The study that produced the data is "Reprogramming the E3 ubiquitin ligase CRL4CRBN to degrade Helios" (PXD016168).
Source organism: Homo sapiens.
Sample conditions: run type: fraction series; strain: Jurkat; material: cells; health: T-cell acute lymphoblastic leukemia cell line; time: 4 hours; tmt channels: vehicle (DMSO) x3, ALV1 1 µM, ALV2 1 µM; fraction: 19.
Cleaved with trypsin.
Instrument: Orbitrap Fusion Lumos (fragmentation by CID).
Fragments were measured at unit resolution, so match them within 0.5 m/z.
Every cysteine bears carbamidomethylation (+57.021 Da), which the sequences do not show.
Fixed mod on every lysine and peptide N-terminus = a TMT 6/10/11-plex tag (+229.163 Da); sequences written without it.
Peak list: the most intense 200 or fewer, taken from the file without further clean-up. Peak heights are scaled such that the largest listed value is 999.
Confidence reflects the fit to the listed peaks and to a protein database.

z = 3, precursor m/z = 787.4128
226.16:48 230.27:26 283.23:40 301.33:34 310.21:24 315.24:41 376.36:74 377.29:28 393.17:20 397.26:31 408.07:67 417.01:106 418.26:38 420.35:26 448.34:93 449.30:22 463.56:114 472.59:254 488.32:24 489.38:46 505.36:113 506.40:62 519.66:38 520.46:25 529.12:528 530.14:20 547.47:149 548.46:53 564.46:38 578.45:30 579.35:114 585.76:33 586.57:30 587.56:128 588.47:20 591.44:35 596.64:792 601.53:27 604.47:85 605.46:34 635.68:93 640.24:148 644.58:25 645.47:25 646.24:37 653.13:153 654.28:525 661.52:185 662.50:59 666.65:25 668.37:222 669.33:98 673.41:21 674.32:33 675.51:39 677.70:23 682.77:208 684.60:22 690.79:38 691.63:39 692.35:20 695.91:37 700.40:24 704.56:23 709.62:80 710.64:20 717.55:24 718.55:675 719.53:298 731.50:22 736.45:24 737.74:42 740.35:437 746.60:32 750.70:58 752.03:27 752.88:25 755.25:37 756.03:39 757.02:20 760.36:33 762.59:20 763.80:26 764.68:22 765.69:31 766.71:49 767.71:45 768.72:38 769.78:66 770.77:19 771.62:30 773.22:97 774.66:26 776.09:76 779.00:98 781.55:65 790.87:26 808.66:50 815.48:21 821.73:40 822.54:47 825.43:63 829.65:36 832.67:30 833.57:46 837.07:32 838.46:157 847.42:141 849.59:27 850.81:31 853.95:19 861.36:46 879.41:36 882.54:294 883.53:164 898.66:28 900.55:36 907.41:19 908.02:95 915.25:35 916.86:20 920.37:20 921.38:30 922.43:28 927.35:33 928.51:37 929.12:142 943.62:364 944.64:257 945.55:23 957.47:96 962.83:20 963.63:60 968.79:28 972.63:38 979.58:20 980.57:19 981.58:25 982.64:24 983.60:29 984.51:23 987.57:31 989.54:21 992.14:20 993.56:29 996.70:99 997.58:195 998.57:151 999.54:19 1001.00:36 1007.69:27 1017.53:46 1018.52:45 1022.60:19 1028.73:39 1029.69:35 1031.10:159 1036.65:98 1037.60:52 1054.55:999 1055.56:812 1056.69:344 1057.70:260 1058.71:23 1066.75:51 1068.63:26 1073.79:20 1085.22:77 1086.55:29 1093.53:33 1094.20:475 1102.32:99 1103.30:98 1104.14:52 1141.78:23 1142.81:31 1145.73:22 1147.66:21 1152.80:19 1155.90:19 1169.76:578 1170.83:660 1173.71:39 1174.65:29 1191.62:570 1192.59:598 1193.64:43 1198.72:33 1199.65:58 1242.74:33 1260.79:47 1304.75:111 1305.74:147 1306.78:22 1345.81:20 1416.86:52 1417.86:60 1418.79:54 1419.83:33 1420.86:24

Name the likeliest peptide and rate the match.
AFVGGGPQLLHGDTIYSGADR
Estimated confidence: secure
Alternative assignments: -

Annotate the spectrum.
301.33 is b1+, 420.35 is a2+, 448.34 is b2+, 449.30 is b2+ iso1, 505.36 is y5+, 529.12 is b9++, 547.47 is b3+, 548.46 is b3+ iso1, 596.64 is y11++, 604.47 is b4+, 605.46 is b4+ iso1, 653.13 is y12++, 654.28 is b11++, 661.52 is b5+, 662.50 is b5+ iso1, 668.37 is y6+, 669.33 is y6+ iso1, 682.77 is b12++, 709.62 is y13++, 718.55 is b6+, 719.53 is b6+ iso1, 740.35 is b13++, 815.48 is b7+, 847.42 is b15++, 882.54 is y8+, 883.53 is y8+ iso1, 943.62 is b8+, 944.64 is b8+ iso1, 957.47 is y19++, 997.58 is y9+, 998.57 is y9+ iso1, 1054.55 is y10+, 1055.56 is y10+ iso1, 1169.76 is b10+, 1191.62 is y11+, 1304.75 is y12+, 1417.86 is y13+, 1418.79 is y13+ iso1